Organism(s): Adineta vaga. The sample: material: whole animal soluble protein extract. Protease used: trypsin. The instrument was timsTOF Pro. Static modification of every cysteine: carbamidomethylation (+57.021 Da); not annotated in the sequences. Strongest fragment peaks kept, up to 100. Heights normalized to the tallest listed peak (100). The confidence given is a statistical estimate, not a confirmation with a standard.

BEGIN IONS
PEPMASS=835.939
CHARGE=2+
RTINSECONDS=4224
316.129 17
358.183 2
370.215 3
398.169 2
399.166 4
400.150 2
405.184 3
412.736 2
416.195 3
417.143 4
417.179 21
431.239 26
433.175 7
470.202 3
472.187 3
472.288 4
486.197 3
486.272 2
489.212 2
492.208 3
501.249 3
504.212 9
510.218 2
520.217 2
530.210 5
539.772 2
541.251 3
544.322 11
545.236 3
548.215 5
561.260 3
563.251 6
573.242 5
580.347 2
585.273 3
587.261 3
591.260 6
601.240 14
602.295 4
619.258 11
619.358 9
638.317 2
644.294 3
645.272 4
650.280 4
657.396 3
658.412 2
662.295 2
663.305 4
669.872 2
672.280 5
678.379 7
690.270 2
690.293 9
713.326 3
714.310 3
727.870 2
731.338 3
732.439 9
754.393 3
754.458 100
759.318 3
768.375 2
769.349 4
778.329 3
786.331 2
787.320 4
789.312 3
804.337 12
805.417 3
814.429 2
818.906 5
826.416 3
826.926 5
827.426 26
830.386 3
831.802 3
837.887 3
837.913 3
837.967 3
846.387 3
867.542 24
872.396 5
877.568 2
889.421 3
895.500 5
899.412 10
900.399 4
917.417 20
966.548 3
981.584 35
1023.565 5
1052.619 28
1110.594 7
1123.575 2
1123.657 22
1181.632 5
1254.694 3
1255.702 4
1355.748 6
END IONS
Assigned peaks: b2 316.129, b3-H2O 399.166, b3 417.179, y3 431.239, internal-ETMA 433.175, b4-H2O 530.210, y4 544.322, b4 548.215, internal-PIIQQ 580.347, a5 591.260, b5-H2O 601.240, b5 619.258, y5 657.396, a6 662.295, y12-NH3(2+) 669.872, b6-H2O 672.280, y12(2+) 678.379, b6 690.293, y6 754.458, b7-H2O 786.331, b7-NH3 787.320, b7 804.337, precursor-H2O(2+) 826.926, precursor-NH3(2+) 827.426, y7 867.542, a8 889.421, b8-H2O 899.412, b8-NH3 900.399, b8 917.417, y8 981.584, y9 1052.619, y10 1123.657, y11 1254.694, y11 13C 1255.702, y12 1355.748
First choice: WETMAANLPIIQQR (98%)
Chemical formula: C74H119N21O21S; Monoisotopic mass: 1669.8610 Da; Share of listed intensity explained: 68%; Cleavages seen: 10 of 13; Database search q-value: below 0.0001; Residues the ladder does not order: W1-E2, Q12-R14